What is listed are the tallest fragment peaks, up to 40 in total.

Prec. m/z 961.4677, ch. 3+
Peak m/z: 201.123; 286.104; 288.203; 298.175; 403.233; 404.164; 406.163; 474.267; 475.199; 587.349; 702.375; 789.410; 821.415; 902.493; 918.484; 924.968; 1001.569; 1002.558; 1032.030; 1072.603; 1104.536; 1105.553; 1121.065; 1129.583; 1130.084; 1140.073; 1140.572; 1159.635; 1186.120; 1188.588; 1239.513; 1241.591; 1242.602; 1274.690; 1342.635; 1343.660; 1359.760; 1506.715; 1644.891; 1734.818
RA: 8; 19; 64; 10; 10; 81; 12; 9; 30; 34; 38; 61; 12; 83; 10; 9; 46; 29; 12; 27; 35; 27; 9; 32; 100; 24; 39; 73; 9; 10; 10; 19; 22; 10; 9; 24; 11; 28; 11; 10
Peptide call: DSTLAEEESEFPSTSISAVLSDLADLR [highly likely, 90%]
Chemical formula: C122H196N30O50; Calculated monoisotopic mass: 2881.3717 Da; Precursor mass error: +3.3 ppm; Intensity explained: 44%; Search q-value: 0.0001; Protein: Ubiquitin carboxyl-terminal hydrolase 34 (USP34, Q70CQ2); Position in protein: 3458-3484; Order not shown by the fragments: D1-F11, P12-T14, S15-I16, L26-R27
Matched peaks:
201.123	int(SI)
286.104	b3-H2O
288.203	y2
403.233	y3
474.267	y4
587.349	y5
702.375	y6
789.410	y7
902.493	y8
1001.569	y9
1072.603	y10
1159.635	y11
1359.760	y13
1644.891	y16

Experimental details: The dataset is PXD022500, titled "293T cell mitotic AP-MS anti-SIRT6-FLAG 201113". The analysed material came from Homo sapiens. Conditions of this sample: strain: HEK293T; material: cells; treatment: paclitaxel (mitotic arrest); time: mitosis; medium: DMEM with 10% fetal bovine serum; extract: anti-FLAG immunoprecipitation, in-gel digest. Proteins were digested with trypsin. Tandem mass spectra were obtained on Q Exactive HF by means of HCD fragmentation.